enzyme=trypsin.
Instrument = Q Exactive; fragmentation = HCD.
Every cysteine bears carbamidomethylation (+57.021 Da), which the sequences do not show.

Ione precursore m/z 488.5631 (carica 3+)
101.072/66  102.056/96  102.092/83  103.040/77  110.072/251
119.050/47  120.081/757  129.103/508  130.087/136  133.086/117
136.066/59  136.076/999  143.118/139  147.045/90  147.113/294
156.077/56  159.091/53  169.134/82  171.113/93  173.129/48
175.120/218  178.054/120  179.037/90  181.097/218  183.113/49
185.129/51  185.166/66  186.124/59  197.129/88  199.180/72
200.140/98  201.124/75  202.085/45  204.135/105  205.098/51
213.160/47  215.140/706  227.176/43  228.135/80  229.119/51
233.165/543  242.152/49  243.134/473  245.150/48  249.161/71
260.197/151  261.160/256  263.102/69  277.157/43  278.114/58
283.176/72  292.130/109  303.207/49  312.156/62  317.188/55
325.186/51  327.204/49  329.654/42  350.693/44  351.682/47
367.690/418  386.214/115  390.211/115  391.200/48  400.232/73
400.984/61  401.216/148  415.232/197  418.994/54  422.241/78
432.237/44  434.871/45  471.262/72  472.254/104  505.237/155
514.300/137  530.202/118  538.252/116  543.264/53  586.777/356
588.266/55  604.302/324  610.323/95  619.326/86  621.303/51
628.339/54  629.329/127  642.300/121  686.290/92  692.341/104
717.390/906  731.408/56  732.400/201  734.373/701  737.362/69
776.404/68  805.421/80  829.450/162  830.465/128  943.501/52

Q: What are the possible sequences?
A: {"YQSPNHWEFAGK": 0.99}

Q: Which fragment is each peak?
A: 147.113 y1, 204.135 y2, 422.241 y4, 737.362 y6, 543.264 y9 2+, 586.777 y10 2+, 292.130 b2, 129.103 y1-H2O, 130.087 y1-NH3, 186.124 y2-H2O, 642.300 y11-NH3 2+, 101.072 Imm-Q, 102.056 Imm-E, 110.072 Imm-H, 120.081 Imm-F, 136.076 Imm-Y, 159.091 Imm-W
Apparently also in the isolation window: FIIVDNTR (2+), giving 175.120 y1, 261.160 b2, 390.211 y3, 505.237 y4, 604.302 y5, 717.390 y6